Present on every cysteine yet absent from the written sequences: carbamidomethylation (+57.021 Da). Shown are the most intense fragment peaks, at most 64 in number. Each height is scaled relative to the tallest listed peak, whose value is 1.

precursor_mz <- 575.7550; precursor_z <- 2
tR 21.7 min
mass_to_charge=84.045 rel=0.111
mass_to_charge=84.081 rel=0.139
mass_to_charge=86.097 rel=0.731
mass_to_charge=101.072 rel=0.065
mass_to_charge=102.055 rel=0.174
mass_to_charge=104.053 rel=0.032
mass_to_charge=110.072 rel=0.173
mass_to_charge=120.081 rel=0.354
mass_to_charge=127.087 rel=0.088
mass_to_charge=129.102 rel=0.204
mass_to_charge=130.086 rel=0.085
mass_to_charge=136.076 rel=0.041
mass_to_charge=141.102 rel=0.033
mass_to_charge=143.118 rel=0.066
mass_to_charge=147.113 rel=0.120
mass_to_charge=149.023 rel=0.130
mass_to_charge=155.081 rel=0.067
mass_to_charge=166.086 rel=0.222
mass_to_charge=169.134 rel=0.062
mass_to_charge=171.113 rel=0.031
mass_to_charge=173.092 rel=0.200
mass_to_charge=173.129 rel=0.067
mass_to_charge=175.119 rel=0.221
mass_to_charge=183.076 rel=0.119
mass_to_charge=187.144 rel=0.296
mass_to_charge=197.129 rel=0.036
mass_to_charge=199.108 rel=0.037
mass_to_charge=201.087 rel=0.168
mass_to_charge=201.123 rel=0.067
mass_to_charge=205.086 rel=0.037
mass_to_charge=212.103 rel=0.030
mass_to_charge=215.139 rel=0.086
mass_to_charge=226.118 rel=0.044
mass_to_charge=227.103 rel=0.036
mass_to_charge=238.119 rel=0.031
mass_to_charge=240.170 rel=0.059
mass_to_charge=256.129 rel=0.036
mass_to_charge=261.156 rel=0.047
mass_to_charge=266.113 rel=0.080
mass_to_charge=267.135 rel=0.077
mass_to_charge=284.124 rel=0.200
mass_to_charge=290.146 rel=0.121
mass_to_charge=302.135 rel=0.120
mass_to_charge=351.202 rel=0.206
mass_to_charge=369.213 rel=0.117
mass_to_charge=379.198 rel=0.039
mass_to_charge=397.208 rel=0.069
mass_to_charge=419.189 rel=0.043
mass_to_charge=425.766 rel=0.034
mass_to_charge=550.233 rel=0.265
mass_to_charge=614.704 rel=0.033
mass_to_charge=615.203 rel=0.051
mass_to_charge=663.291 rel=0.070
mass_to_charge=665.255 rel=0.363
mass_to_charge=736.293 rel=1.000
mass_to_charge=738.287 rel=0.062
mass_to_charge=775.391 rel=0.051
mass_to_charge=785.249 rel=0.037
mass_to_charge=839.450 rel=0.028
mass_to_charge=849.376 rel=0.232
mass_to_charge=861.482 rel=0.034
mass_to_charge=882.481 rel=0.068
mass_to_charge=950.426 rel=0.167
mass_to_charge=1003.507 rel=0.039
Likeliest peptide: EATIADMEDR (high)
Elemental formula: C45H75N13O20S; Precursor mass error: -1.5 ppm; Share of listed intensity explained: 58%; Bonds covered: 8 of 9; From protein: Myosin-14 (MYH14, Q7Z406); Precursor neutral mass: 1149.495 Da; Stretches of unproven order: E1-A2
What each peak is: imm. E-H2O 84.045 | imm. L/I 86.097 | a1 102.055 | imm. M 104.053 | a2 173.092 | y1 175.119 | b2-H2O 183.076 | TI-CO internal 187.144 | TI-H2O internal 197.129 | b2 201.087 | TI internal 215.139 | b3-H2O 284.124 | y2 290.146 | b3 302.135 | b4-H2O 397.208 | y3 419.189 | y4 550.233 | y5 665.255 | y6 736.293 | y7 849.376 | y8 950.426

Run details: The material is from Homo sapiens. Tandem mass spectra were obtained by HCD.